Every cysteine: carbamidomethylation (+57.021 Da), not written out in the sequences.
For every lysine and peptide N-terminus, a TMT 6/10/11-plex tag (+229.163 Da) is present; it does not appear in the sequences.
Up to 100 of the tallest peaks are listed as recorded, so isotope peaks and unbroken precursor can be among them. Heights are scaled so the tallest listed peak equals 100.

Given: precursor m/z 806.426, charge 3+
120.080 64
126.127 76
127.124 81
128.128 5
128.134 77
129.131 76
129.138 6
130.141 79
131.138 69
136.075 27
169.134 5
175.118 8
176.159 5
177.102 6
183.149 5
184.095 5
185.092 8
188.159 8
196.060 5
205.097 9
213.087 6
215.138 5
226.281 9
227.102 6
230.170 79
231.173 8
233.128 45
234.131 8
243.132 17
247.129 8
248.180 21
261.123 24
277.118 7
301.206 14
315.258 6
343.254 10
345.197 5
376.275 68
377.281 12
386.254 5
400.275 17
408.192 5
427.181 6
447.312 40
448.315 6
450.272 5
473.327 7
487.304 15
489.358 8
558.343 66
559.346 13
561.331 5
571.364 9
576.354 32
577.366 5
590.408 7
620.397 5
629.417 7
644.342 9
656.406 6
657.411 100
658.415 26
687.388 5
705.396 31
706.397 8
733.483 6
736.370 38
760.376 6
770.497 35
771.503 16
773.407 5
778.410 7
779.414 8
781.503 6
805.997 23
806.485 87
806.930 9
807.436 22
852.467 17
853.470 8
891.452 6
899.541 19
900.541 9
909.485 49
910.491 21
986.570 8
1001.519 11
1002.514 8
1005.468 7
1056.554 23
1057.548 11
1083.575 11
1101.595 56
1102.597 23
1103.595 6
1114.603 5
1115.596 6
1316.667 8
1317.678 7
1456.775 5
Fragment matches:
- y1, 376.275
- y2, 447.312
- y3, 576.354
- y4, 705.396
- y5, 852.467
- y6, 909.485
- y7, 1056.554
- y9, 1316.667
- b1, 301.206
- b2, 400.275
- b3, 487.304
- b4, 558.343
- b5, 657.411
- b6, 770.497
- b7, 899.541
- b8, 986.570
- b9, 1101.595
- y4-18, 687.388
- b9-18, 1083.575
- a5, 629.417
- internal FG-28, 177.102
- internal DP-28, 185.092
- internal FG, 205.097
- internal DP, 213.087
- internal LE-28, 215.138
- internal PY-28, 233.128
- internal LE, 243.132
- internal PY, 261.123
- internal FE, 277.118
- internal PYF, 408.192
- imm F, 120.080
- imm Y, 136.075
- whole tag, 230.170
- reporter, 126.127
- reporter, 127.124
- reporter, 128.128
- reporter, 128.134
- reporter, 129.131
- reporter, 129.138
- reporter, 130.141
- reporter, 131.138
- whole tag isotope, 231.173
- internal PY-28 isotope, 234.131
- y1 isotope, 377.281
- y2 isotope, 448.315
- b4 isotope, 559.346
- b5 isotope, 658.415
- y4 isotope, 706.397
- b6 isotope, 771.503
- y5 isotope, 853.470
- b7 isotope, 900.541
- y6 isotope, 910.491
- y7 isotope, 1057.548
- b9 isotope, 1102.597
- b9 2nd isotope, 1103.595
- y9 isotope, 1317.678
Candidates:
- AVSAVLESDPYFGFEEAK (secure)
Molecular formula: C106[13C]8H171N21[15N]2O34 | Theoretical neutral mass: 2416.2568 Da | Matched intensity: 78% | Backbone bonds with an ion: 16 of 17 | Organism: Homo sapiens | Neutral mass: 2416.256 Da

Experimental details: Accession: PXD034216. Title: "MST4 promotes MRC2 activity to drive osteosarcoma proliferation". The sample was obtained from Homo sapiens. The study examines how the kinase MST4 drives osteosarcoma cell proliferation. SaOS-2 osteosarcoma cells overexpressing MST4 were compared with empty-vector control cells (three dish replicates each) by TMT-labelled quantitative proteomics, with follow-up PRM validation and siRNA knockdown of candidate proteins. Sample conditions: strain: SaOS-2; material: osteosarcoma cells; tmt mix: MST4 overexpression and empty vector control, three replicates each. Proteolysis: trypsin. MS2 spectra: HCD, acquired on Orbitrap Fusion.